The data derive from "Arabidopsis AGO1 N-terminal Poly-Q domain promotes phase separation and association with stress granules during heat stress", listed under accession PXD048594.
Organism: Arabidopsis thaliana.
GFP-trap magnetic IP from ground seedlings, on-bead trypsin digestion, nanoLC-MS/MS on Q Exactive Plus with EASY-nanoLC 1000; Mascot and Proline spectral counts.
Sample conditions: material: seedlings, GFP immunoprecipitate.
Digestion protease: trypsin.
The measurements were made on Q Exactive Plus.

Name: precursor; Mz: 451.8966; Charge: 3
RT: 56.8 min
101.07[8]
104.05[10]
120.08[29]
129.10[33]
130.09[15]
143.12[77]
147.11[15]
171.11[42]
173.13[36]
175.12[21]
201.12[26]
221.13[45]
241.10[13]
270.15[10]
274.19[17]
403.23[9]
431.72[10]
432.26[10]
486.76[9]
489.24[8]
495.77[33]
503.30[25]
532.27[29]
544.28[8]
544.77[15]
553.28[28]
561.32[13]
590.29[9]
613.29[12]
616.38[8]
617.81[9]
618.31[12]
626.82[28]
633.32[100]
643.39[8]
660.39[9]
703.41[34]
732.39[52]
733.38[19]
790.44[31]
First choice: TFDVRDRDTTK (prob. 90%)
Modified residues: none | Formula: C56H92N18O21 | Explained intensity: 30% | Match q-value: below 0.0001 | From protein: Oleosin 5 (At3g01570, Q9SS98) | Taxon: Arabidopsis thaliana
Assignments:
* 120.08 = imm. F
* 129.10 = y1-H2O
* 130.09 = y1-NH3
* 147.11 = y1
* 221.13 = a2
* 486.76 = y8-H2O++
* 495.77 = y8++
* 544.28 = y9-H2O++
* 544.77 = y9-NH3++
* 553.28 = y9++
* 617.81 = y10-H2O++
* 618.31 = y10-NH3++
* 626.82 = y10++
Likely co-fragmented peptide: GLVTEEVR (2+, m/z 451.75): b2 171.11, y1 175.12, y2 274.19, y3 403.23, y4 532.27, y5 633.32, y6 732.39